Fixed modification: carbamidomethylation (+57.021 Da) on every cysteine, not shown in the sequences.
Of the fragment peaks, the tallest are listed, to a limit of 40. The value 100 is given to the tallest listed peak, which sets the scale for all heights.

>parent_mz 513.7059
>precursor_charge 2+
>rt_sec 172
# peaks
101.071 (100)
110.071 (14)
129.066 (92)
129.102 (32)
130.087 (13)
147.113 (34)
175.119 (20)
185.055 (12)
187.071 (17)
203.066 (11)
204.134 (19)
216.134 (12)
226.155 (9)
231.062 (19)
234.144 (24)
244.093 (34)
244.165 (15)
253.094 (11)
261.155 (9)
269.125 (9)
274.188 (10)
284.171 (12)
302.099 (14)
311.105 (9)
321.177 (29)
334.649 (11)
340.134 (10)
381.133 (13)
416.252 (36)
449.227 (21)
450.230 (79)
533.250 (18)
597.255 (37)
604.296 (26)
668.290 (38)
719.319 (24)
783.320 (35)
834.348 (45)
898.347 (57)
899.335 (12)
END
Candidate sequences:
1) GADDAM(ox)ESSK, probability 0.99
Modified residues: oxidation on M6
Molecular formula: C38H63N11O20S
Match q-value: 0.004
From protein: Atlastin-3 (ATL3, Q6DD88)
Taxon: Homo sapiens
Measured neutral mass: 1025.397 Da
Residues the ladder does not order: G1-A2, M6-E7
Annotation:
| m/z | ion |
|---|---|
| 101.07 | a2 |
| 129.07 | b2 |
| 129.10 | y1-H2O |
| 130.09 | y1-NH3 |
| 147.11 | y1 |
| 187.07 | int. AD |
| 203.07 | int. DD-CO |
| 216.13 | y2-H2O |
| 231.06 | int. DD |
| 234.14 | y2 |
| 244.09 | b3 |
| 302.10 | int. ADD |
| 321.18 | y3 |
| 334.65 | y6^2 |
| 597.26 | y5 |
| 604.30 | y6-CH4SO |
| 668.29 | y6 |
| 719.32 | y7-CH4SO |
| 783.32 | y7 |
| 834.35 | y8-CH4SO |
| 898.35 | y8 |

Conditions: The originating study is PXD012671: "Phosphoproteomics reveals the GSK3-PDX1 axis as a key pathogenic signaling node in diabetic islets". Species in the dataset: Homo sapiens and Mus musculus. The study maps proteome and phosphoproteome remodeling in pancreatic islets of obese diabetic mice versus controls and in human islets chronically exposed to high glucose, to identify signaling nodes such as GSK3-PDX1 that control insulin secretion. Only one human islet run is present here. Conditions of this sample: material: pancreatic islets. The sample was digested using trypsin. Fragment spectra were generated by HCD and measured on Q Exactive.